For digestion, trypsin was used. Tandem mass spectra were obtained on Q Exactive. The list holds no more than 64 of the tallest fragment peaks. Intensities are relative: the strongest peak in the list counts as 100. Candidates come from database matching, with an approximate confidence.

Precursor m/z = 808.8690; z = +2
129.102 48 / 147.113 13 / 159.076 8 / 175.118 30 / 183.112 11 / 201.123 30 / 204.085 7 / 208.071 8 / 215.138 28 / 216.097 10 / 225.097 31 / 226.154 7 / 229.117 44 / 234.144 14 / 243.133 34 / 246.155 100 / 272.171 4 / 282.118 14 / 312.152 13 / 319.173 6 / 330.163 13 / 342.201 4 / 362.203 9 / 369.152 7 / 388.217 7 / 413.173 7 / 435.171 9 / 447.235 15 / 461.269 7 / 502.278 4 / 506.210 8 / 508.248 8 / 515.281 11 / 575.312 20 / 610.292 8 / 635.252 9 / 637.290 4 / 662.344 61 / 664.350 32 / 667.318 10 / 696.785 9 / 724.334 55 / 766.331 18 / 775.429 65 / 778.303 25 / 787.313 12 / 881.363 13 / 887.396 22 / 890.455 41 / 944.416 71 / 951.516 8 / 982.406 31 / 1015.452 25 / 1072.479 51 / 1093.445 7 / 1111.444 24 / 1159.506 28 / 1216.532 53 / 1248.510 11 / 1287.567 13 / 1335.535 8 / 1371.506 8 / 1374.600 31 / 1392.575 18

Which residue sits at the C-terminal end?
R (arginine).

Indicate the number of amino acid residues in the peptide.
Its length is 18 residues.

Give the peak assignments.
- y(1), 175.118
- a(2), 215.138
- internal SAG, 216.097
- b(2), 243.133
- b(3)-H2O, 312.152
- y(3), 319.173
- b(3), 330.163
- y(5), 447.235
- y(6), 610.292
- y(7), 667.318
- y(8), 724.334
- y(9), 887.396
- y(10), 944.416
- y(11), 1015.452
- y(12), 1072.479
- y(13), 1159.506
- y(14), 1216.532
- y(15), 1287.567
- y(16), 1374.600

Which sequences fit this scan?
LESAGSGAGYGGYGAGSR (very high, 99%)

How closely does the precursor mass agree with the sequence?
Calculated m/z 808.8686 implies an error of +0.5 ppm.

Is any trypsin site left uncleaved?
The peptide contains none.